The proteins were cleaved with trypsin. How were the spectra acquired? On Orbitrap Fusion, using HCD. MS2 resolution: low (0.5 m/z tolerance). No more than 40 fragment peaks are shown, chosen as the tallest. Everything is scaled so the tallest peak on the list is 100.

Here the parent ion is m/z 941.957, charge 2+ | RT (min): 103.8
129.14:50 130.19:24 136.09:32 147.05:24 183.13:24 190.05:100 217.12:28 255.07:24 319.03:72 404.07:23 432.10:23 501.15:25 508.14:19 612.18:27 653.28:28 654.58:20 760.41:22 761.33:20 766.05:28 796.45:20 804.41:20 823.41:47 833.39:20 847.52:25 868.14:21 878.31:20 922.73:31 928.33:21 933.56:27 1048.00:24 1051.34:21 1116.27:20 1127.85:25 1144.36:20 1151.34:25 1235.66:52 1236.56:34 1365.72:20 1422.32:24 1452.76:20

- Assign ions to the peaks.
  147.05 y1; 653.28 y5; 823.41 y7; 1235.66 y11; 847.52 y15 2+; 190.05 b1; 319.03 b2; 432.10 b3; 129.14 y1-H2O; 501.15 b4-H2O; 404.07 a3; 136.09 imm. Y; 1236.56 y11 isotope

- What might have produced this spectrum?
  (ac)-M(ox)ELSEGNLQGLTEYLK
Chance of being right: 99%
Other possibilities: nothing close

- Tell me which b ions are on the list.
  b1, b2 and b3.

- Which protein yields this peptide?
  Exportin-2 (cse1l, Q6GMY9), residues 1 to 16 (shared; other genes: 2).

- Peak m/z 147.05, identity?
  m/z 147.05 is due to y1, that is, the last residue (K), charge 1+.

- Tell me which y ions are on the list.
  y1, y5, y7, y11 and y15.